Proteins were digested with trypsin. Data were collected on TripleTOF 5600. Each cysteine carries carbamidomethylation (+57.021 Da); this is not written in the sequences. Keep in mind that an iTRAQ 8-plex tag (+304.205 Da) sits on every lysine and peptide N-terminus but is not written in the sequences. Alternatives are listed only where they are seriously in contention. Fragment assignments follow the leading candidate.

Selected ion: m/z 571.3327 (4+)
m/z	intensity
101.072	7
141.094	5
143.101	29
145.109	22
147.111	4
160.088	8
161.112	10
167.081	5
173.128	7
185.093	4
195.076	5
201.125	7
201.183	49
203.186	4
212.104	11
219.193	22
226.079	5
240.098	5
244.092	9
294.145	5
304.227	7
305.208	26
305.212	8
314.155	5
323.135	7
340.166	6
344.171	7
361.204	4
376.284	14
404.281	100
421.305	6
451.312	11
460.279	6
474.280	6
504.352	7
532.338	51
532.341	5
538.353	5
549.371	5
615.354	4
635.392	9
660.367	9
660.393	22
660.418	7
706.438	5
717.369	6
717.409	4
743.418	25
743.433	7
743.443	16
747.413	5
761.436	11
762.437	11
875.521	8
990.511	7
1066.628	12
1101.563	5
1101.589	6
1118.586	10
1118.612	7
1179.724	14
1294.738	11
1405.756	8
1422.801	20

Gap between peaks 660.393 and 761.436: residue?
Spacing 101.043 -> threonine (T), residue mass 101.048.

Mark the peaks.
b1+ 404.281 | b3+ 660.393 | y10+ 1422.801 | y8+ 1179.724 | a1+ 376.284 | y7+ 1066.628 | b4+ 761.436 | y9+ 1294.738 | y1+ 451.312 | y3+ 635.392 | y10-NH3+ 1405.756 | cleaved tag 305.212 | imm. Q 101.072 | a2+ 504.352 | b4-H2O+ 743.433 | y6++ 460.279 | int(LFGR) 474.280 | y2+ 538.353 | y4+ 706.438 | b2+ 532.341

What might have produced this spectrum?
VQQTVQDLFGRAPSK
Probability correct: 99%

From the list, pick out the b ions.
b1, b2, b3 and b4.

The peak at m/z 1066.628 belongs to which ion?
mz=1066.628; ion=y7+; description=the last 7 residues (FGRAPSK), charge 1+

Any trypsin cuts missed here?
1 (after R11).